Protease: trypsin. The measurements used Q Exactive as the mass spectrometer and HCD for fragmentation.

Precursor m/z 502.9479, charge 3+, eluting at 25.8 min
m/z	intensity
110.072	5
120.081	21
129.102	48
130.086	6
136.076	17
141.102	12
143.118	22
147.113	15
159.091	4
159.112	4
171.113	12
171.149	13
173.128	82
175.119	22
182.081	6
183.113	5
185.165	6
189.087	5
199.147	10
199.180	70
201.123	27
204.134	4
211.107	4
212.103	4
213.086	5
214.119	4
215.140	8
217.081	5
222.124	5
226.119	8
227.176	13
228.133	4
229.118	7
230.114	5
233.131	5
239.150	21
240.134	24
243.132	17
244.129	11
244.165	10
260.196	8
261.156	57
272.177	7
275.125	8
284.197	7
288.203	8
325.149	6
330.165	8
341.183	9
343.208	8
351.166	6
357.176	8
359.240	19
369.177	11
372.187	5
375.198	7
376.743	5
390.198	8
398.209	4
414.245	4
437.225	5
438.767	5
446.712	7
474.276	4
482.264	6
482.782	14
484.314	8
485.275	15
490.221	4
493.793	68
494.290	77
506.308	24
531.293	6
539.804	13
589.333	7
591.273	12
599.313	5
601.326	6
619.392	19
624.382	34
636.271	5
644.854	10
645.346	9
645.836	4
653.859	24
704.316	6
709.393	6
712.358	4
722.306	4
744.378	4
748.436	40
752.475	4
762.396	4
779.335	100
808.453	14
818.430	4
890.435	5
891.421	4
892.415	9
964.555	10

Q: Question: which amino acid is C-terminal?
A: R, arginine.

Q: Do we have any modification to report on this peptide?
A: Modifications to report: none.

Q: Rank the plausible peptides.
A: SIEVNPDKPLAPAR [secure]

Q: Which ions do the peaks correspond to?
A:
173.128	a2
175.119	y1
183.113	b2-H2O
201.123	b2
240.134	internal APA
330.165	b3
341.183	internal PDK
343.208	y3
376.743	y7 2+
414.245	y4
482.782	y9 2+
531.293	y10-NH3 2+
539.804	y10 2+
589.333	y11 2+
624.382	y6
644.854	y12-H2O 2+
645.346	y12-NH3 2+
653.859	y12 2+
752.475	y7
964.555	y9

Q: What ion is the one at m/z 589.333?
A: What appears at m/z 589.333 is y11 2+, namely the last 11 residues (VNPDKPLAPAR), charge 2+.